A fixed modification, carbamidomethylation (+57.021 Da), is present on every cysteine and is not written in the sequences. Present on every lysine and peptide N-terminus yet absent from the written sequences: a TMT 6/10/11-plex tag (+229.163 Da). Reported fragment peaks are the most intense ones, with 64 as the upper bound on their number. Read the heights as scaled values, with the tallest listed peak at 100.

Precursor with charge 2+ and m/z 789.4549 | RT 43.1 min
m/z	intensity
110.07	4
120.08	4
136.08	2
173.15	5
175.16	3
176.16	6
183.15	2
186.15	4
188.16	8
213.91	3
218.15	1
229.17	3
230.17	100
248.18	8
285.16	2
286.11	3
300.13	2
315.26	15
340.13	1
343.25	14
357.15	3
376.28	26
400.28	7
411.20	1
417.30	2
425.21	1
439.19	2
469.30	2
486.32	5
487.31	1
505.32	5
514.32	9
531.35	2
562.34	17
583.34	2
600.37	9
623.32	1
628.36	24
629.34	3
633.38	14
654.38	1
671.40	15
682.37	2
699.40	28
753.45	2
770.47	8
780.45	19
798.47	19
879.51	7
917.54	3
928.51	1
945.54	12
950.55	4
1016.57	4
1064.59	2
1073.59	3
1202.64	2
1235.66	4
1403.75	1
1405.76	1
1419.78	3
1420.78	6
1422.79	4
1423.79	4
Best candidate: LGNNAVFAGEK (prob. 99%)
Precursor mass error: -1.7 ppm | Matched intensity: 81% | Backbone bonds with an ion: 10 of 10 | From protein: Enolase (ENO, Q27727) | Position in protein: 430-440 | Protein's organism: Plasmodium falciparum | Termini: one end was not made by the enzyme
What each peak is: F immonium (120.08), cleaved tag (230.17), NAV internal (285.16), GNN internal (286.11), NNA internal (300.13), a1 (315.26), b1 (343.25), GNNA internal (357.15), y1 (376.28), b2 (400.28), a3 (486.32), y2-H2O (487.31), y2 (505.32), b3 (514.32), y3 (562.34), a4 (600.37), b4 (628.36), y4 (633.38), a5 (671.40), b5-NH3 (682.37), b5 (699.40), a6 (770.47), y5 (780.45), b6 (798.47), y6 (879.51), a7 (917.54), b7-NH3 (928.51), b7 (945.54), y7 (950.55), b8 (1016.57), y8 (1064.59), b9 (1073.59), b10 (1202.64), y10 (1235.66)

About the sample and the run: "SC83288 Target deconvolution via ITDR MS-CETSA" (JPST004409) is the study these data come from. Biological source: Plasmodium falciparum. Recorded for this sample: run type: fraction series; material: live cells; treatment: SC83288 dose series and vehicle (DMSO); thermal challenge temperature: 37 °C; TMT channels: 10-point SC83288 concentration range and DMSO; fraction: 8. Digestion: trypsin. Instrument: Q Exactive; fragmentation: HCD.